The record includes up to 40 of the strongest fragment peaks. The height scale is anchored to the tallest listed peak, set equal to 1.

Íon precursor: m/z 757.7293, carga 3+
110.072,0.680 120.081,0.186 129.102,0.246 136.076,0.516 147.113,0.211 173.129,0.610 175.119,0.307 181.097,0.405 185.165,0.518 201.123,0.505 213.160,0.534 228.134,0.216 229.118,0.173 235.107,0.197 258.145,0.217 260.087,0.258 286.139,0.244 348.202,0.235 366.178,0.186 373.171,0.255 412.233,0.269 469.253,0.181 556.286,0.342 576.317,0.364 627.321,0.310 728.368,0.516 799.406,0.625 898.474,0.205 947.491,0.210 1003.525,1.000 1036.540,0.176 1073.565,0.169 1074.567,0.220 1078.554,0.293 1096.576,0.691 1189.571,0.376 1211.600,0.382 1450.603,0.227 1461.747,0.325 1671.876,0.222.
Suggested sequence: LSGDLNPLHIDPTVATASGHQK - 0.99
PTMs: none
Elemental formula: C98H159N29O33
Theoretical neutral mass: 2270.1655 Da
Error: +0.2 ppm
Explained intensity: 65%
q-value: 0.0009
Assignments: 110.072 (imm H), 129.102 (y1-H2O), 147.113 (y1), 173.129 (a2), 201.123 (b2), 228.134 (internal LN), 229.118 (internal DL), 258.145 (b3), 260.087 (internal SGD), 286.139 (internal GDL), 348.202 (internal PLH), 366.178 (internal HID), 373.171 (b4), 412.233 (y3), 469.253 (y4), 556.286 (y5), 576.317 (internal PLHID), 627.321 (y6), 728.368 (y7), 799.406 (y8), 898.474 (y9), 947.491 (b9), 1078.554 (y11-H2O), 1096.576 (y11), 1211.600 (y12), 1461.747 (y14), 1671.876 (y16)

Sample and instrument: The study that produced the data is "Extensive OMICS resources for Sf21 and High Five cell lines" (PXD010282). Species listed for the study: Spodoptera frugiperda and Trichoplusia ni. The sample: strain: Sf21; material: cells; extract: tryptic peptides, high pH reversed-phase prefractionated; method: MaxQuant Andromeda peak list, HCD FTMS. For digestion, trypsin was used. Multiply charged fragments may be listed at their singly charged m/z, since the data were charge-deconvoluted.